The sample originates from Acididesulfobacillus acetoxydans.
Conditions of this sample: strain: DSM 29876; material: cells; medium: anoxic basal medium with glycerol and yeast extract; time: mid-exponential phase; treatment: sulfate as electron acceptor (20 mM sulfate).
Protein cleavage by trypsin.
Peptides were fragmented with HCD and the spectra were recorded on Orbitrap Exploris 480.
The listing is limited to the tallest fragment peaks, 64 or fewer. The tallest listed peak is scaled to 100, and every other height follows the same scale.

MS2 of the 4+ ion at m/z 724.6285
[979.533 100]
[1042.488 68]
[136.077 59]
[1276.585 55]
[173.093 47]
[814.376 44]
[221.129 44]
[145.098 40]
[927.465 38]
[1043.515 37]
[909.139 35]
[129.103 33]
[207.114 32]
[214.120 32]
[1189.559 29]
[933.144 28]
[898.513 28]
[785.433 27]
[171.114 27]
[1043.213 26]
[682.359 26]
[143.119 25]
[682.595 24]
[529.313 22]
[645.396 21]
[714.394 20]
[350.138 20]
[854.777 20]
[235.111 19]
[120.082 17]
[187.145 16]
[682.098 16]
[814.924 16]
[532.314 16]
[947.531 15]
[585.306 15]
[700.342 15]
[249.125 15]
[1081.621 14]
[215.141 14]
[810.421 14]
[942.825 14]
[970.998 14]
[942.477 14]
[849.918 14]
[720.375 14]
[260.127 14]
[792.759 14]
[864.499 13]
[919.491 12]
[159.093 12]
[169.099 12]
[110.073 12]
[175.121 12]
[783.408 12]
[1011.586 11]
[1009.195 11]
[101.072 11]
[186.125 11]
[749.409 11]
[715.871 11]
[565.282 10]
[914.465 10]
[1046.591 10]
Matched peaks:
| m/z | ion |
|---|---|
| 175.121 | y1 |
| 529.313 | y4 |
| 714.394 | y6 |
| 785.433 | y7 |
| 898.513 | y8 |
| 792.759 | y20+++ |
| 854.777 | y22+++ |
| 909.139 | y23+++ |
| 682.098 | y23++++ |
| 171.114 | b2 |
| 849.918 | b15++ |
| 143.119 | a2 |
| 720.375 | parent-NH3++++ |
| 350.138 | internal YAD |
| 101.072 | imm Q |
| 110.073 | imm H |
| 136.077 | imm Y |
| 159.093 | imm W |
Top candidate: VAYADMSNHSRQPLQWLLANAPKER, fairly confident, 90%
Modifications: none; Chemical formula: C127H199N39O37S; Calculated monoisotopic mass: 2894.4610 Da; Error: +8.3 ppm; Intensity explained: 26%; Bonds covered: 9 of 24; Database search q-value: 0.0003; Protein: Carbon monoxide dehydrogenase (DEACI_1092, A0A8S0W798); Position in protein: 146-170; Order taken from the database: V1-A2, A4-D5, M6-Q15, W16-L17, N20-A21, P22-E24
Probably co-isolated: TASFDLNDYGFAK, charge 2, m/z 724.84; its peaks: b2 173.093, b3 260.127, y5 585.306, y7 814.376, y8 927.465, y9 1042.488, y10 1189.559